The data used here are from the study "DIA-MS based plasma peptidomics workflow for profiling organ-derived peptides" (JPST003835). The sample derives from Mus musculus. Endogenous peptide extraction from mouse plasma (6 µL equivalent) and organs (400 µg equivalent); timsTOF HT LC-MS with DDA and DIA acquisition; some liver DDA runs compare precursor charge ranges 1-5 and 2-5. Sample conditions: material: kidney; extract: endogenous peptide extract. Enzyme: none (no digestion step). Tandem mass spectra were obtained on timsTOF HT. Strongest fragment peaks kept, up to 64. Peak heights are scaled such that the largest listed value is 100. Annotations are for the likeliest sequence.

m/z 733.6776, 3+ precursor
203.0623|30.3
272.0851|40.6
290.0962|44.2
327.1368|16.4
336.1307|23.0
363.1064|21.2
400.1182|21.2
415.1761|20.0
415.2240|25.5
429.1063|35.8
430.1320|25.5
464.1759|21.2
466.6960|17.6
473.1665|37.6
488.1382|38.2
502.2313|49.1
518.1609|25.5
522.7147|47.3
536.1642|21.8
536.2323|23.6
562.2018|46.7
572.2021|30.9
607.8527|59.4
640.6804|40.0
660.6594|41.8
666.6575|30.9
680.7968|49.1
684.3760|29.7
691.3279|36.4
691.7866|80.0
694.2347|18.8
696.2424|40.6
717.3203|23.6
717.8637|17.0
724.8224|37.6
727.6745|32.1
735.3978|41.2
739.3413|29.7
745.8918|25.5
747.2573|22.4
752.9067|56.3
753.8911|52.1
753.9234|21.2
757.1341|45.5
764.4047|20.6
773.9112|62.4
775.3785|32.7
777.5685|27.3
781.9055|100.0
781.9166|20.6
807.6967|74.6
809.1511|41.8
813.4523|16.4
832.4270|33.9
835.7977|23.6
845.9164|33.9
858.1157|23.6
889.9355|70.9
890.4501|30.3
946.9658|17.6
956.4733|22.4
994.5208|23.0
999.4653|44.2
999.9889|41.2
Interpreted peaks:
764.40: y7
717.86: y14++
781.91: y16++
832.43: y17++
889.94: y18++
203.06: b2
290.10: b3
536.16: b5
694.23: b7
415.22: y3-NH3
272.09: b3-H2O
518.16: b5-H2O
747.26: b8-H2O
680.80: b14-H2O++
727.67: p-H2O+++
Plausible peptides: {"SDSMDTGAGSIREAGGAFGKRE": 0.90}
Mods: none | Chemical formula: C88H143N29O35S | Calculated mass: 2198.0022 Da | Error: +4.0 ppm | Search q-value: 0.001 | Protein match: ATPase inhibitor, mitochondrial (Atp5if1, O35143) | Neutral mass: 2198.011 Da | Stretches of unproven order: S1-D2, G9-G15, G16-E22